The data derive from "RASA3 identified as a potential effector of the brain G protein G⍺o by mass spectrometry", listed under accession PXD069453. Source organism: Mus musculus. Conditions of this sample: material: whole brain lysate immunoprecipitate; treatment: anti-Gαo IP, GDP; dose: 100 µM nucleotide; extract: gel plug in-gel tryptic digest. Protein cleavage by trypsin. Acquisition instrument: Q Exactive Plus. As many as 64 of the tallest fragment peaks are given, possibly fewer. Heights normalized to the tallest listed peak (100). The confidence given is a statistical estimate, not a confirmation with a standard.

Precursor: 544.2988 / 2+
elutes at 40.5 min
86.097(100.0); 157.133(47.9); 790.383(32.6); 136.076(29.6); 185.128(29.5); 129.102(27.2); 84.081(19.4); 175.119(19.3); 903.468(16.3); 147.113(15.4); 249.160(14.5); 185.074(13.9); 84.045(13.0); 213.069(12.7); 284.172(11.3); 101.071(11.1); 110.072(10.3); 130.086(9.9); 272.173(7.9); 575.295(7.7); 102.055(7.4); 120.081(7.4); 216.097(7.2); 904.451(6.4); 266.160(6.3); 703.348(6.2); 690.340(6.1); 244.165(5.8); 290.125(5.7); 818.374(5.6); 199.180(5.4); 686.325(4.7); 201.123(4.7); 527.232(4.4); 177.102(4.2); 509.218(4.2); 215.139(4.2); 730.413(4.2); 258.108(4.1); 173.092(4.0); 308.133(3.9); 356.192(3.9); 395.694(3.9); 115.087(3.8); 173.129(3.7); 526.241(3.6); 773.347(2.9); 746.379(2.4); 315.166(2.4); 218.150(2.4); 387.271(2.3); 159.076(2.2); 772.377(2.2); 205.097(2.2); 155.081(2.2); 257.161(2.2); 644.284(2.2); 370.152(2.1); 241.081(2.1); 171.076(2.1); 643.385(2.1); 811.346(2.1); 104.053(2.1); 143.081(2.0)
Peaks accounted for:
  147.11 y1 +K
  284.17 y2 +H
  575.30 y4 +YQ
  703.35 y5 +Q
  790.38 y6 +S
  395.69 y6++
  903.47 y7 +I
  185.13 b2 +AL
  129.10 y1-H2O
  130.09 y1-NH3
  266.16 y2-H2O
  686.33 y5-NH3
  772.38 y6-H2O
  157.13 a2
  173.13 IS-CO internal
  201.12 IS internal
  216.10 SQ internal
  84.05 Imm-Q-NH3
  84.08 Imm-K-NH3
  86.10 Imm-L/I
  101.07 Imm-Q
  110.07 Imm-H
  136.08 Imm-Y
Possible peptides:
- ALISQYQHK [99%]
Modifications: none; Molecular formula: C49H78N14O14; Error: +0.8 ppm; Share of listed intensity explained: 68%; Backbone bonds with an ion: 6 of 8; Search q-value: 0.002; Protein match: Dedicator of cytokinesis protein 3 (Dock3, Q8CIQ7); Position in protein: 1520-1528; Stretches of unproven order: A1-L2, Y6-Q7